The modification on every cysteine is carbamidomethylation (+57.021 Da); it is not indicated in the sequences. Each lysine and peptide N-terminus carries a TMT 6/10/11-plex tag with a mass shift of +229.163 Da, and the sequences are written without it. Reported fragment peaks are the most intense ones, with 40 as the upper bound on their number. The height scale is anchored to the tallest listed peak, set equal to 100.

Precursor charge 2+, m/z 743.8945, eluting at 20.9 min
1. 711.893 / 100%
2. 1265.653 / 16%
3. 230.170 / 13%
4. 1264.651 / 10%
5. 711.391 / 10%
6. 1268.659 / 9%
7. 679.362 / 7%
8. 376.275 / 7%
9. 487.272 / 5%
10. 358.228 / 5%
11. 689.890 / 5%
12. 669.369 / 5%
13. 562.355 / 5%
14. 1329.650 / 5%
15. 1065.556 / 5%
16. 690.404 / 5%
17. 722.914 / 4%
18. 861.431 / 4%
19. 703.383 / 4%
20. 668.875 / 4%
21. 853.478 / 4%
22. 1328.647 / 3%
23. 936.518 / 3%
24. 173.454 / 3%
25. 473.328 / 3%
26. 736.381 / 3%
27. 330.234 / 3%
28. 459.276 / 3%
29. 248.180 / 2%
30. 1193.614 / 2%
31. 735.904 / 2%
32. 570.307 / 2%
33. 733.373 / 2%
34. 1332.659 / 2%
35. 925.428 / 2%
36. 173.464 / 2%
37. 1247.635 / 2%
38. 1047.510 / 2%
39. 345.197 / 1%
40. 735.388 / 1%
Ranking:
1) QEM(ox)YQWK 90%
Modifications: oxidation on M3
Molecular formula: C62[13C]8H105N13[15N]2O18S
Monoisotopic mass: 1485.7692 Da
Precursor mass error: +3.5 ppm
Share of listed intensity explained: 60%
Cleavages seen: 5 of 6
Protein: Polyunsaturated fatty acid lipoxygenase ALOX15B (ALOX15B, O15296)
Neutral mass: 1485.774 Da
Stretches of unproven order: Y4-Q5
Interpreted peaks:
1. 711.893 / 100% [precursor-CH4SO++]
2. 1265.653 / 16% [?]
3. 230.170 / 13% [cleaved tag]
4. 1264.651 / 10% [?]
5. 711.391 / 10% [?]
6. 1268.659 / 9% [?]
7. 679.362 / 7% [?]
8. 376.275 / 7% [y1]
9. 487.272 / 5% [b2]
10. 358.228 / 5% [b1]
11. 689.890 / 5% [?]
12. 669.369 / 5% [?]
13. 562.355 / 5% [y2]
14. 1329.650 / 5% [?]
15. 1065.556 / 5% [y6-CH4SO]
16. 690.404 / 5% [?]
17. 722.914 / 4% [?]
18. 861.431 / 4% [b5-CH4SO]
19. 703.383 / 4% [?]
20. 668.875 / 4% [?]
21. 853.478 / 4% [y4]
22. 1328.647 / 3% [?]
23. 936.518 / 3% [y5-CH4SO]
24. 173.454 / 3% [?]
25. 473.328 / 3% [?]
26. 736.381 / 3% [?]
27. 330.234 / 3% [a1]
28. 459.276 / 3% [a2]
29. 248.180 / 2% [?]
30. 1193.614 / 2% [?]
31. 735.904 / 2% [?]
32. 570.307 / 2% [b3-CH4SO]
33. 733.373 / 2% [b4-CH4SO]
34. 1332.659 / 2% [?]
35. 925.428 / 2% [b5]
36. 173.464 / 2% [?]
37. 1247.635 / 2% [?]
38. 1047.510 / 2% [b6-CH4SO]
39. 345.197 / 1% [?]
40. 735.388 / 1% [?]

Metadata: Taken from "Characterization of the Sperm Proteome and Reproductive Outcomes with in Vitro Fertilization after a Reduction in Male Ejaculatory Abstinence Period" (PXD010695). The sample originates from Homo sapiens. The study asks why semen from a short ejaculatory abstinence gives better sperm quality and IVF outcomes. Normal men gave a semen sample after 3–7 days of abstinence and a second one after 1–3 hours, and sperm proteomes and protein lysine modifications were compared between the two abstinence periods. Experimental condition: material: sperm from semen; clinical group: normal. Protein digestion was performed with trypsin. Fragment spectra were generated by HCD and measured on Orbitrap Fusion.